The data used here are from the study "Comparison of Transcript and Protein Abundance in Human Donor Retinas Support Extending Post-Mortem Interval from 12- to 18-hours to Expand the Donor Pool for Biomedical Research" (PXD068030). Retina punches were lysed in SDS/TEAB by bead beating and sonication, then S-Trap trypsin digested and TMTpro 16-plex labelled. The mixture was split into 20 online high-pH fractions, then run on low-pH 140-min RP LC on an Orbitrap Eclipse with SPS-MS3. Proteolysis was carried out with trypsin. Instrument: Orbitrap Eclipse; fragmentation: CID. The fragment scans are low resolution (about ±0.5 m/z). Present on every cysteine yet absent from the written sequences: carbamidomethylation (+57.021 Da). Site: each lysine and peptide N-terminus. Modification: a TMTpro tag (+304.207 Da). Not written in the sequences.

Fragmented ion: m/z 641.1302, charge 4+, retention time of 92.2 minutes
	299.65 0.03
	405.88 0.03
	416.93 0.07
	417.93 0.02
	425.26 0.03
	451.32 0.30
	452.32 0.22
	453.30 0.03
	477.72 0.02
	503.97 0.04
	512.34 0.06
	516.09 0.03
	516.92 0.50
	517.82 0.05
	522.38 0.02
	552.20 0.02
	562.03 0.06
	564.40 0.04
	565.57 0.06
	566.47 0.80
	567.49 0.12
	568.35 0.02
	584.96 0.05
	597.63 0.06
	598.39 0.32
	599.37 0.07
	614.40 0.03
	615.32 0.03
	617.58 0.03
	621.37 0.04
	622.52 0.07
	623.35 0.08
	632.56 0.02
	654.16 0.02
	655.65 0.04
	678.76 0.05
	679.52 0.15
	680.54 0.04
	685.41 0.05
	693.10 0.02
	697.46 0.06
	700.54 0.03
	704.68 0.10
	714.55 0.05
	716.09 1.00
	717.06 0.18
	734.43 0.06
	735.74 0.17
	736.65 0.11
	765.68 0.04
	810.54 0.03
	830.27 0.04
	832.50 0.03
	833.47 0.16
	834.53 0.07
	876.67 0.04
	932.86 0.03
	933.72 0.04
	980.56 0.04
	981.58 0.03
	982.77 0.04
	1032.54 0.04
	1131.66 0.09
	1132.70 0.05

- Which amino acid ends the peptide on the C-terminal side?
  The residue is lysine (K).

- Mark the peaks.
  - 451.32: y1
- 598.39: y2
- 697.46: y3
- 810.54: y4
- 716.09: y10²⁺
- 765.68: y11²⁺
- 685.41: b4
- 832.50: b5
- 1032.54: b7
- 516.92: b7²⁺
- 1131.66: b8
- 566.47: b8²⁺
- 599.37: y2 isotope
- 1132.70: b8 isotope

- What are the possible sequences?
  {"PPSVFAEVPQAQPVLVFK": "99%"}